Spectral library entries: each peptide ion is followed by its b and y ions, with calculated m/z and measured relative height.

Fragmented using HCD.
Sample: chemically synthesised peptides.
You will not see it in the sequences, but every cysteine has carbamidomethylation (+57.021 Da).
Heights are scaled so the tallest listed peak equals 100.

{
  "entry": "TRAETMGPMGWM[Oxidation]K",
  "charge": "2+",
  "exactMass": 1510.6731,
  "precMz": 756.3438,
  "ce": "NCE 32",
  "peaks": [[147.113, 53, "y1"], [258.156, 12, "b2"], [294.148, 68, "y2"], [422.703, 10, "b8++"], [458.236, 15, "b4"], [516.734, 11, "b10++"], [537.249, 38, "y4"], [559.283, 10, "b5"], [690.324, 49, "b6"], [747.345, 63, "b7"], [822.364, 11, "y7"], [975.439, 49, "b9"], [1032.460, 100, "b10"], [1054.452, 13, "y9"], [1218.539, 61, "b11"]]
}

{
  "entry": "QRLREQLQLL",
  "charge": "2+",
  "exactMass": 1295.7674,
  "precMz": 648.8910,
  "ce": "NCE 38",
  "peaks": [[132.102, 58, "y1"], [245.186, 32, "y2"], [285.167, 27, "b2"], [342.201, 31, "b5++"], [406.230, 26, "b6++"], [462.772, 40, "b7++"], [526.802, 100, "b8++"], [583.344, 54, "b9++"], [683.395, 20, "b5"], [1012.615, 48, "y8"], [1052.596, 16, "b8"]]
}

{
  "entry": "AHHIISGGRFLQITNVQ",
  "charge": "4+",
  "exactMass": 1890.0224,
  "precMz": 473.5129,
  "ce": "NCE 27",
  "peaks": [[147.076, 54, "y1"], [209.103, 13, "b2"], [246.145, 7, "y2"], [286.669, 6, "b5++"], [330.185, 4, "b6++"], [346.162, 14, "b3"], [360.188, 5, "y3"], [439.911, 47, "b12+++"], [459.246, 18, "b4"], [465.257, 3, "b9++"], [477.605, 3, "b13+++"], [511.288, 11, "b14+++"], [549.302, 4, "b15+++"], [572.330, 9, "b5"], [582.325, 10, "b16+++"], [595.333, 13, "b11++"], [659.362, 100, "b6"], [660.357, 19, "y12++"], [715.904, 31, "b13++"], [716.899, 6, "y13++"], [766.428, 16, "b14++"], [823.450, 44, "b15++"], [1189.659, 2, "b11"]]
}

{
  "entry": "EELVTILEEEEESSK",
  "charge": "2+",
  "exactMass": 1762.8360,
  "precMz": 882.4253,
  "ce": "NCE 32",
  "peaks": [[147.113, 3, "y1"], [234.145, 6, "y2"], [259.092, 91, "b2"], [321.177, 16, "y3"], [372.177, 62, "b3"], [450.219, 16, "y4"], [471.245, 9, "b4"], [572.293, 8, "b5"], [579.262, 18, "y5"], [685.377, 4, "b6"], [708.305, 16, "y6"], [798.461, 2, "b7"], [837.347, 28, "y7"], [966.390, 47, "y8"], [1079.474, 100, "y9"], [1192.558, 44, "y10"], [1293.606, 97, "y11"], [1392.674, 25, "y12"], [1505.758, 7, "y13"]]
}

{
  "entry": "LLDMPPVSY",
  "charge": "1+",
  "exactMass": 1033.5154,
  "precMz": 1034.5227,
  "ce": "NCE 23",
  "peaks": [[227.175, 1, "b2"], [342.202, 2, "b3"], [465.234, 1, "y4"], [473.243, 1, "b4"], [562.287, 100, "y5"], [570.296, 8, "b5"], [667.348, 1, "b6"], [693.328, 8, "y6"], [766.417, 16, "b7"], [808.355, 2, "y7"], [853.449, 19, "b8"], [921.439, 1, "y8"]]
}

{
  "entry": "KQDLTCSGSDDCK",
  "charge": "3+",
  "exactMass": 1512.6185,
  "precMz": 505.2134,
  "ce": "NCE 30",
  "peaks": [[147.113, 24, "y1"], [307.143, 54, "y2"], [372.188, 24, "b3"], [422.170, 28, "y3"], [464.660, 23, "y8++"], [485.272, 53, "b4"], [537.197, 25, "y4"], [586.320, 48, "b5"], [624.229, 38, "y5"], [681.251, 82, "y6"], [746.350, 24, "b6"], [768.283, 100, "y7"], [928.314, 16, "y8"]]
}

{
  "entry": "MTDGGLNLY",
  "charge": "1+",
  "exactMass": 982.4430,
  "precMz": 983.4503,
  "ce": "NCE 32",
  "peaks": [[182.081, 9, "y1"], [233.095, 57, "b2"], [295.165, 31, "y2"], [348.122, 34, "b3"], [405.144, 26, "b4"], [462.165, 100, "b5"], [575.249, 97, "b6"], [689.292, 98, "b7"], [802.376, 93, "b8"]]
}

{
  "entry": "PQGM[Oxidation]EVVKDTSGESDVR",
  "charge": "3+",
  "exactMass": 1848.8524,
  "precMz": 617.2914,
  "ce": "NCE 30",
  "peaks": [[175.119, 13, "y1"], [226.119, 40, "b2"], [274.187, 100, "y2"], [283.140, 7, "b3"], [476.246, 12, "y4"], [500.742, 18, "b9++"], [547.260, 48, "y10++"], [551.266, 6, "b10++"], [605.289, 10, "y5"], [658.286, 15, "b6"], [662.310, 31, "y6"], [731.330, 5, "b14++"], [749.342, 36, "y7"], [757.355, 26, "b7"], [784.367, 8, "y14++"], [788.843, 37, "b15++"], [812.878, 55, "y15++"], [850.390, 43, "y8"], [876.907, 20, "y16++"], [965.417, 52, "y9"], [1093.512, 12, "y10"], [1192.580, 7, "y11"]]
}

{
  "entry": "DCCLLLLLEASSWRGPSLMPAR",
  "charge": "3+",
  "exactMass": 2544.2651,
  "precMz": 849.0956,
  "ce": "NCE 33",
  "peaks": [[175.119, 13, "y1"], [276.065, 15, "b2"], [343.209, 5, "y3"], [436.096, 30, "b3"], [474.249, 4, "y4"], [549.180, 14, "b4"], [629.330, 8, "y11++"], [662.264, 15, "b5"], [672.846, 9, "y12++"], [708.364, 22, "y13++"], [772.886, 27, "y14++"], [775.348, 6, "b6"], [828.440, 9, "y8"], [829.428, 69, "y15++"], [885.970, 70, "y16++"], [942.512, 100, "y17++"], [999.054, 70, "y18++"], [1055.596, 28, "y19++"], [1135.611, 28, "y20++"]]
}

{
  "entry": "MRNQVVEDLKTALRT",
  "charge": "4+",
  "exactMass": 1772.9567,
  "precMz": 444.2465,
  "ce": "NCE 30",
  "peaks": [[120.066, 20, "y1"], [265.629, 17, "b4++"], [276.167, 5, "y2"], [288.149, 7, "b2"], [315.163, 11, "b5++"], [345.219, 19, "y6++"], [389.251, 8, "y3"], [401.761, 20, "y7++"], [402.192, 16, "b3"], [459.274, 21, "y8++"], [460.288, 25, "y4"], [523.796, 59, "y9++"], [530.250, 87, "b4"], [548.313, 11, "y14+++"], [561.336, 81, "y5"], [573.330, 100, "y10++"], [622.864, 11, "y11++"], [629.319, 28, "b5"], [689.430, 31, "y6"], [802.515, 11, "y7"], [917.541, 12, "y8"]]
}

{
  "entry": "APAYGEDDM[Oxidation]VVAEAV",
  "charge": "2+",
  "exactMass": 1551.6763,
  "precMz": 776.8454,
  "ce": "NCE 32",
  "peaks": [[118.086, 24, "y1"], [169.097, 7, "b2"], [189.123, 39, "y2"], [240.134, 8, "b3"], [389.203, 3, "y4"], [403.198, 6, "b4"], [589.262, 8, "b6"], [704.289, 5, "b7"], [819.316, 20, "b8"], [966.351, 91, "b9"], [1065.419, 100, "b10"], [1164.488, 18, "b11"], [1235.525, 5, "b12"]]
}

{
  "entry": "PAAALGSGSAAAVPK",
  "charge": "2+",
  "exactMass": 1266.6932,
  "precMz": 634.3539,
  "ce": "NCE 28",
  "peaks": [[147.113, 4, "y1"], [169.097, 33, "b2"], [240.134, 53, "b3"], [244.166, 100, "y2"], [311.171, 80, "b4"], [322.192, 1, "y7++"], [343.234, 8, "y3"], [414.271, 4, "y4"], [424.255, 46, "b5"], [479.272, 2, "y11++"], [481.277, 9, "b6"], [485.308, 3, "y5"], [514.790, 1, "y12++"], [550.309, 5, "y13++"], [556.345, 2, "y6"], [568.309, 5, "b7"], [585.828, 1, "y14++"], [643.377, 4, "y7"], [700.399, 12, "y8"], [712.362, 2, "b9"], [783.400, 2, "b10"], [787.431, 15, "y9"], [844.452, 72, "y10"], [854.437, 4, "b11"], [925.474, 10, "b12"], [957.536, 24, "y11"], [1024.542, 15, "b13"], [1028.573, 13, "y12"], [1099.611, 14, "y13"], [1170.648, 4, "y14"]]
}